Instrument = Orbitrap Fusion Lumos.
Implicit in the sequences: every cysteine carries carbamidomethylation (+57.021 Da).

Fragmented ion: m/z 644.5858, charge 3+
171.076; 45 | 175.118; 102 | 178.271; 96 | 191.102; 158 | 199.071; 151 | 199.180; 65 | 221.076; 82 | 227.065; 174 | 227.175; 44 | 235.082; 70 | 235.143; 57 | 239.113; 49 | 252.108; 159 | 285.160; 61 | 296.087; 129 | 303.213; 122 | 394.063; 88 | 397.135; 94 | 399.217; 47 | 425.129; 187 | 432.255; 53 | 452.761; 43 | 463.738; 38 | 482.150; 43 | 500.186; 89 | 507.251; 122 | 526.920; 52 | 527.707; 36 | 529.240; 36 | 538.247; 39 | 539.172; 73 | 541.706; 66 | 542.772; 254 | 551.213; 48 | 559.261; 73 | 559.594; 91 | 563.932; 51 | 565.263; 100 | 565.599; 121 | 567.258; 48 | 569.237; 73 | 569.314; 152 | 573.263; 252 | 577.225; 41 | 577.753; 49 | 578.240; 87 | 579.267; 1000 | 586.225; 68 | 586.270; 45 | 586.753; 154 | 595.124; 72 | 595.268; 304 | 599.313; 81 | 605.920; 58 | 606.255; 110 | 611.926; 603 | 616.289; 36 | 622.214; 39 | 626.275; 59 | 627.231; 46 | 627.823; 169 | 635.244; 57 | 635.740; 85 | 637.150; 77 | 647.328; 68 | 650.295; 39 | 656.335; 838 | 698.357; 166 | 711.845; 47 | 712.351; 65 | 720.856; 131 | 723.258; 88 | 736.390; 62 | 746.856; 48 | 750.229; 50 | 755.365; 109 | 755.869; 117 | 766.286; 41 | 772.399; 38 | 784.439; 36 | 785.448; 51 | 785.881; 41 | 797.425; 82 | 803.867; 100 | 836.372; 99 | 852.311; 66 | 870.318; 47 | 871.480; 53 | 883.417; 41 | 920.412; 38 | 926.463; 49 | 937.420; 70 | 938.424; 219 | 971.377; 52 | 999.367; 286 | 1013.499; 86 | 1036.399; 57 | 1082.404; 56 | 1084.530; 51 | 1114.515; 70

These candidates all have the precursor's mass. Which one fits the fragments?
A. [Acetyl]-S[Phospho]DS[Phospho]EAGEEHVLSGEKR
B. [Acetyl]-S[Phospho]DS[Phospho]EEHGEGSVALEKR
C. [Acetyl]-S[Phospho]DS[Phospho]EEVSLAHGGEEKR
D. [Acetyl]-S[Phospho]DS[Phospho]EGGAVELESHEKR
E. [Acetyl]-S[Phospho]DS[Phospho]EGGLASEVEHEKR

Answer: E

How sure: almost certain
Assignments:
m/z 175.118: y1
m/z 227.065: b2-H3PO4
m/z 285.160: y4++
m/z 303.213: y2
m/z 394.063: b3-H3PO4
m/z 399.217: y6++
m/z 432.255: y3
m/z 463.738: y7++
m/z 507.251: y8++
m/z 542.772: y9++
m/z 569.314: y4
m/z 599.313: y10++
m/z 611.926: precursor-H3PO4+++
m/z 627.823: y11++
m/z 637.150: b6-H3PO4
m/z 647.328: y12-H2O++
m/z 656.335: y12++
m/z 698.357: y5
m/z 711.845: y13-H2O++
m/z 712.351: y13-H2O++ 13C
m/z 720.856: y13++
m/z 750.229: b7-H3PO4
m/z 755.365: y14-H3PO4++
m/z 755.869: y14-H3PO4++ 13C
m/z 766.286: b14-H3PO4++
m/z 797.425: y6
m/z 870.318: b15-H2O++
m/z 926.463: y7
m/z 1013.499: y8
m/z 1084.530: y9